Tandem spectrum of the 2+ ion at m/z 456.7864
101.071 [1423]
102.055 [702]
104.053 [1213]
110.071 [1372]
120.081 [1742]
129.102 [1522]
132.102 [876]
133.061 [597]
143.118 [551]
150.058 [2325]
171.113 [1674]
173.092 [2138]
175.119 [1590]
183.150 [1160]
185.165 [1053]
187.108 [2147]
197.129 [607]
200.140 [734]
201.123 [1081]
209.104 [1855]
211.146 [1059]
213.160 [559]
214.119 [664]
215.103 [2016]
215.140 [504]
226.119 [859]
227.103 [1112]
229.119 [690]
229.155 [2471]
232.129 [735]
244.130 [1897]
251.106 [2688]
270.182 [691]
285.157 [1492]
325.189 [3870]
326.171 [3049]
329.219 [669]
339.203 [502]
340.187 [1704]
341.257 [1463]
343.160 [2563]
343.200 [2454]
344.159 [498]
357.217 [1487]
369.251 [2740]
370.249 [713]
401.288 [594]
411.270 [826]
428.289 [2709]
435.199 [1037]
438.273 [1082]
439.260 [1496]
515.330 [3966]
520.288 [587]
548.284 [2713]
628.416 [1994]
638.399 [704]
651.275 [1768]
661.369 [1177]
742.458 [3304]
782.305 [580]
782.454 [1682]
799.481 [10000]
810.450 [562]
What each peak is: 799.481 = y7; 515.330 = y4; 742.458 = y6; 628.416 = y5; 782.454 = y7-NH3; 171.113 = b2; 175.119 = y1; 285.157 = b3; 401.288 = y3; 143.118 = a2
Top candidate: IGNINLIR
Reliability: almost certain, 99%
Alternatives: nothing close
Modified residues: none; Elemental formula: C40H73N13O11; Monoisotopic mass: 911.5553 Da; Precursor error: +3.3 ppm; Explained intensity: 26%; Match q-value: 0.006; Observed mass: 911.558 Da; Stretches of unproven order: none

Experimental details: Conditions of this sample: organism: Desulfofundulus kuznetsovii; strain: TPOSR; material: cells; genotype: wild type; treatment: electron donor: lactate (control); dose: 20 mM; time: mid-exponential phase; setting: 55 °C. The peptides result from digestion with trypsin. Fragmentation by HCD; spectra measured on Orbitrap Exploris 480.